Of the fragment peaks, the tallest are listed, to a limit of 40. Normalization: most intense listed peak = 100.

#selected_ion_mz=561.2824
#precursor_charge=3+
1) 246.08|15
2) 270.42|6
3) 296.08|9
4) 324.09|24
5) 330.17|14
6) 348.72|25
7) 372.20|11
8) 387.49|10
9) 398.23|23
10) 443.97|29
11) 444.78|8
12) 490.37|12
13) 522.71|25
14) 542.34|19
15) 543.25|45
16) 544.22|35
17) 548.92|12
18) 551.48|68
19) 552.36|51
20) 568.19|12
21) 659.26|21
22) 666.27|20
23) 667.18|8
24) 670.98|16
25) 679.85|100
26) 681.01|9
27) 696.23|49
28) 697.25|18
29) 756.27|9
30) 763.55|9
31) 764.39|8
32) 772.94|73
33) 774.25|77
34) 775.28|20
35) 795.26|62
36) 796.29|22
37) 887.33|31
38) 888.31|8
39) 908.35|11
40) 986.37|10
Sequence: SFNHKC[Carbamidomethyl]NLIQHQR (toss-up, 50%); something unlisted (toss-up, 50%)
Precursor neutral mass: 1680.825 Da
Peak labels:
568.19: y4
398.23: y6^2+
908.35: y7
774.25: b6
387.49: b6^2+
548.92: b9-H2O^2+
775.28: b6 isotope

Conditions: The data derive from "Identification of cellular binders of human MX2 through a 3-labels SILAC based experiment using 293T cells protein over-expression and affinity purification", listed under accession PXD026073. Sample from Homo sapiens. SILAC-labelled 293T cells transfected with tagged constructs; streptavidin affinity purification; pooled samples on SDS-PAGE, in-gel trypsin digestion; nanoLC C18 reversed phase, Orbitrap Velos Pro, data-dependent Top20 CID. Sample details: strain: 293T; material: cell lysate; extract: streptavidin affinity purification. Digest: trypsin. Mass spectrometer: LTQ Orbitrap Velos. Low-resolution MS/MS; allow 0.5 m/z on fragment masses.